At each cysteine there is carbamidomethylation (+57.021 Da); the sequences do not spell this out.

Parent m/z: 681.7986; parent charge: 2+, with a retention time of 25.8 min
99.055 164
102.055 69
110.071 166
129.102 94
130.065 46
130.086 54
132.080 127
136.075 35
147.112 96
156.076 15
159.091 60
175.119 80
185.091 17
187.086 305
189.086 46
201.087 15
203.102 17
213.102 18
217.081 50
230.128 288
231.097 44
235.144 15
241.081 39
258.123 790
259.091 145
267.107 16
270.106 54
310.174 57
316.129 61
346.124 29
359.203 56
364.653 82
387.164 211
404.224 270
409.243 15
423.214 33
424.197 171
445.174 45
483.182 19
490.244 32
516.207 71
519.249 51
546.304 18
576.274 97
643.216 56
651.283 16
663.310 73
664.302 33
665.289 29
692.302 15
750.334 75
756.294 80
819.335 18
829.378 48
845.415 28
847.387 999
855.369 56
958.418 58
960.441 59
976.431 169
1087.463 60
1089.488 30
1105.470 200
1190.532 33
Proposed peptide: AWEEPSSGN[Deamidated]GTAR
Conf.: 0.99
PTMs: deamidation on N9
Calculated monoisotopic mass: 1361.5848 Da
Mass error: -1.6 ppm
Share of listed intensity explained: 65%
Taxon: Homo sapiens
Order taken from the database: A1-W2, G10-A12
Fragment annotation: 102.055 (E immonium), 159.091 (W immonium), 175.119 (y1), 185.091 (PS internal), 230.128 (a2), 231.097 (EE-CO internal), 241.081 (EE-H2O internal), 258.123 (b2), 259.091 (EE internal), 316.129 (WE internal), 387.164 (b3), 404.224 (y4), 424.197 (y9++), 445.174 (WEE internal), 516.207 (b4), 519.249 (y5), 576.274 (y6), 750.334 (y8), 829.378 (y9-H2O), 847.387 (y9), 958.418 (y10-H2O), 976.431 (y10), 1087.463 (y11-H2O), 1105.470 (y11)

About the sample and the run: The material is from Homo sapiens. Sample conditions: strain: K562; treatment: none (nuclear proteome); extract: nuclear extract, FASP digest; method: label-free, SAX fractionation; fraction: SAX pH 6. Fragmentation type: HCD.